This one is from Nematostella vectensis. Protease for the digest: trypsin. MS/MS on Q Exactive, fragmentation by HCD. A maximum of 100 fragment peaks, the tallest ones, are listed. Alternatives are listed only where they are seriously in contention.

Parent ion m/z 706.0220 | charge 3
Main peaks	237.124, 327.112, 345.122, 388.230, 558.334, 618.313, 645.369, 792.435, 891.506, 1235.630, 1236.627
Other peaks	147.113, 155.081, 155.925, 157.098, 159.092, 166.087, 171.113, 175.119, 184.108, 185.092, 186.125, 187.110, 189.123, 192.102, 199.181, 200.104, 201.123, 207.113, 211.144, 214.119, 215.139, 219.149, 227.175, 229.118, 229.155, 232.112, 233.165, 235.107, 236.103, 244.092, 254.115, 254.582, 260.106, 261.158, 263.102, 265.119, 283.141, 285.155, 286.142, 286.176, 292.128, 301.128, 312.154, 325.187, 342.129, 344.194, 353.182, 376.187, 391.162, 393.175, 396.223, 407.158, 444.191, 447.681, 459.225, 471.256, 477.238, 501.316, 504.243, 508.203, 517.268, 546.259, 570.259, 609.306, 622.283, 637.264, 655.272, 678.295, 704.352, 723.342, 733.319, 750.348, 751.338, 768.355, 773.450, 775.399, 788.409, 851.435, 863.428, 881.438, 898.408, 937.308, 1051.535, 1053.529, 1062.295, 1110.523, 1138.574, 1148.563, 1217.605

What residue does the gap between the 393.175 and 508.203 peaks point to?
Delta = 115.028; match: aspartate (D) (residue mass 115.027).

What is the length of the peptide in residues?
Number of residues: 19.

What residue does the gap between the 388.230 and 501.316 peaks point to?
A gap of 113.086 fits leucine or isoleucine (L/I), residue mass 113.084.

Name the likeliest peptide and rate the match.
TYQDFLIPSC[Carbamidomethyl]VFSGLGGVR
Certainty: 0.99

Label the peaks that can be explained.
* 792.435 = y8
* 645.369 = y7
* 618.313 = y12(2+)
* 558.334 = y6
* 891.506 = y9
* 237.124 = a2
* 327.112 = internal-PSC[Carbamidomethyl]-H2O
* 388.230 = y4
* 1236.627 = y12 isotope
* 345.122 = internal-PSC[Carbamidomethyl]
* 1235.630 = y12
* 1138.574 = y11
* 768.355 = b6
* 444.191 = internal-PSC[Carbamidomethyl]V
* 376.187 = internal-DFL
* 263.102 = internal-DF
* 157.098 = internal-GV
* 881.438 = b7
* 750.348 = b6-H2O
* 244.092 = internal-QD
* 1051.535 = y10
* 232.112 = internal-C[Carbamidomethyl]V-CO
* 175.119 = y1
* 508.203 = b4
* 501.316 = y5
* 185.092 = internal-PS
* 292.128 = internal-YQ
* 655.272 = b5
* 265.119 = b2
* 235.107 = internal-FS
* 391.162 = internal-QDF
* 407.158 = internal-YQD
* 233.165 = internal-FL-CO
* 1217.605 = y12-H2O
* 261.158 = internal-FL
* 214.119 = internal-GGV
* 171.113 = internal-GL
* 751.338 = b6-NH3
* 393.175 = b3
* 637.264 = b5-H2O
* 863.428 = b7-H2O
* 517.268 = y10-H2O(2+)
* 609.306 = y12-H2O(2+)
* 211.144 = internal-IP
* 678.295 = internal-PSC[Carbamidomethyl]VFS
* 227.175 = internal-LI
* 260.106 = internal-C[Carbamidomethyl]V
* 285.155 = internal-GLGG
* 504.243 = internal-QDFL
* 207.113 = internal-FS-CO
* 199.181 = internal-LI-CO